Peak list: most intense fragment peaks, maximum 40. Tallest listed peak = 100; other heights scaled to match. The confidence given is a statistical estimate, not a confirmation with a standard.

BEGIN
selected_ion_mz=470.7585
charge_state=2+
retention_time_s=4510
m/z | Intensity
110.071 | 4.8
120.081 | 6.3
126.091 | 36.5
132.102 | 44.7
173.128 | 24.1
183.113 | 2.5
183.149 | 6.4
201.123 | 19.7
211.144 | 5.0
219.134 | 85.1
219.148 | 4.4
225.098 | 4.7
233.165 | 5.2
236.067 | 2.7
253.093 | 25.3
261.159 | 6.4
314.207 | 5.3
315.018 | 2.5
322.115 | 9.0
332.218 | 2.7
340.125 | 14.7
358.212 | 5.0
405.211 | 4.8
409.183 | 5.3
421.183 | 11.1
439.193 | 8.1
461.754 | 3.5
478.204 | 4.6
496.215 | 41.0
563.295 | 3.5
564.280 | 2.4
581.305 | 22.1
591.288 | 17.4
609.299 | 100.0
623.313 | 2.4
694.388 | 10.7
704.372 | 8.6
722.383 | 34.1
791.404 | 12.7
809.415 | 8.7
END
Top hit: DHSVGLLSL
ID confidence: 99%
Mods: none
Chemical formula: C41H69N11O14
Theoretical neutral mass: 939.5025 Da
Intensity explained: 81%
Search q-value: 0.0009
Protein's organism: Homo sapiens
Observed mass: 939.502 Da
Stretches of unproven order: D1-H2
Peaks accounted for: 110.071 is imm(H); 132.102 is y_1; 201.123 is y_2-H2O; 219.134 is y_2; 225.098 is a_2; 253.093 is b_2; 314.207 is y_3-H2O; 322.115 is b_3-H2O; 332.218 is y_3; 340.125 is b_3; 405.211 is b_8^2+; 421.183 is b_4-H2O; 439.193 is b_4; 461.754 is precursor-H2O^2+; 478.204 is b_5-H2O; 496.215 is b_5; 581.305 is a_6; 591.288 is b_6-H2O; 609.299 is b_6; 694.388 is a_7; 704.372 is b_7-H2O; 722.383 is b_7; 791.404 is b_8-H2O; 809.415 is b_8

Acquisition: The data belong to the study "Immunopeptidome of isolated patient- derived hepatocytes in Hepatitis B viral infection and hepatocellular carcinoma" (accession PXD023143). Source organism: Homo sapiens. Sample conditions: extract: HLA-I bound peptides (immunoprecipitation). Which protease was used? None; the peptides were measured undigested. Acquisition details: instrument Orbitrap Fusion Lumos, fragmentation HCD.